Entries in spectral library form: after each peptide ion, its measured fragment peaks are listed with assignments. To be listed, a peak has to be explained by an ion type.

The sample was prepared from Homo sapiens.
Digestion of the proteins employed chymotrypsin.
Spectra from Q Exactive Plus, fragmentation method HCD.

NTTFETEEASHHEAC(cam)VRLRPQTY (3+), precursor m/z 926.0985
1093.016   100 y18²⁺ isotope,
1157.538   96 y19²⁺ isotope,
1231.074   93 y20²⁺ isotope,
1092.516   57 y18²⁺,
1042.493   48 y17²⁺ isotope,
977.970   46 y16²⁺ isotope,
299.135   43 b3-H2O,
854.732   43 y21³⁺ isotope,
1157.039   40 y19²⁺,
913.449   38 y15²⁺ isotope,
1230.582   37 y20²⁺,
977.469   30 y16²⁺,
1041.994   30 y17²⁺,
877.930   29 y14²⁺ isotope,
920.428   29 precursor-NH3³⁺,
912.948   26 y15²⁺,
1148.532   24 y19-NH3²⁺,
877.428   23 y14²⁺,
765.889   22 y12²⁺ isotope,
446.202   19 b4-H2O,
834.416   18 y13²⁺ isotope,
765.385   17 y12²⁺,
854.400   17 y21³⁺,
833.910   13 y13²⁺,
317.146   11 b3,
632.835   11 y10²⁺ isotope,
632.337   11 y10²⁺,
1148.035   10 y19-H2O²⁺,
1222.068   9 y20-NH3²⁺,
820.721   8 y20³⁺,
378.165   8 int TFE,
1084.009   8 y18-NH3²⁺,
1272.597   8 y21-NH3²⁺,
696.856   8 y11²⁺,
968.961   6 y16-NH3²⁺
P(correct): 0.99